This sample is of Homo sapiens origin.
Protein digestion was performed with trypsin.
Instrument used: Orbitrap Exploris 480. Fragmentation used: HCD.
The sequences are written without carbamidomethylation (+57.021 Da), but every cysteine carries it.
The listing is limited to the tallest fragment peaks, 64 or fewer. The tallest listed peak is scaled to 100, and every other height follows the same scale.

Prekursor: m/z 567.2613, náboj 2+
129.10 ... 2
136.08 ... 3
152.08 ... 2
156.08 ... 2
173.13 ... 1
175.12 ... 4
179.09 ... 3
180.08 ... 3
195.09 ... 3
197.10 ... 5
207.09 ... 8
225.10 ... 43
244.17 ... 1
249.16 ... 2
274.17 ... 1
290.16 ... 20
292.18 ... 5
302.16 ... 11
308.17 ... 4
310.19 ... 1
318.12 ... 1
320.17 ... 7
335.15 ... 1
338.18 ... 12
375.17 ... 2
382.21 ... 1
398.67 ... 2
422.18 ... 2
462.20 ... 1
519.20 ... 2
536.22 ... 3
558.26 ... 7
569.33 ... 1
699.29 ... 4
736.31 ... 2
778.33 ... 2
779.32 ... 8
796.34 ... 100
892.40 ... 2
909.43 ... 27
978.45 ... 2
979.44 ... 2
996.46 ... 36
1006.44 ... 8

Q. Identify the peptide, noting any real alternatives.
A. {"HSIPYNSCR": "confident"}

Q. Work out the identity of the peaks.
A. 175.12 = y1, 335.15 = y2, 422.18 = y3, 536.22 = y4, 699.29 = y5, 796.34 = y6, 398.67 = y6++, 909.43 = y7, 996.46 = y8, 225.10 = b2, 338.18 = b3, 318.12 = y2-NH3, 519.20 = y4-NH3, 778.33 = y6-H2O, 779.32 = y6-NH3, 892.40 = y7-NH3, 978.45 = y8-H2O, 979.44 = y8-NH3, 207.09 = b2-H2O, 320.17 = b3-H2O, 197.10 = a2, 310.19 = a3, 558.26 = p-H2O++, 375.17 = int PYN, 462.20 = int PYNS, 136.08 = imm Y

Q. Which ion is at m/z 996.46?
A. Peak m/z 996.46 -> y8: the last 8 residues (SIPYNSCR), charge 1+.

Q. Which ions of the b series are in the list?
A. b2 and b3.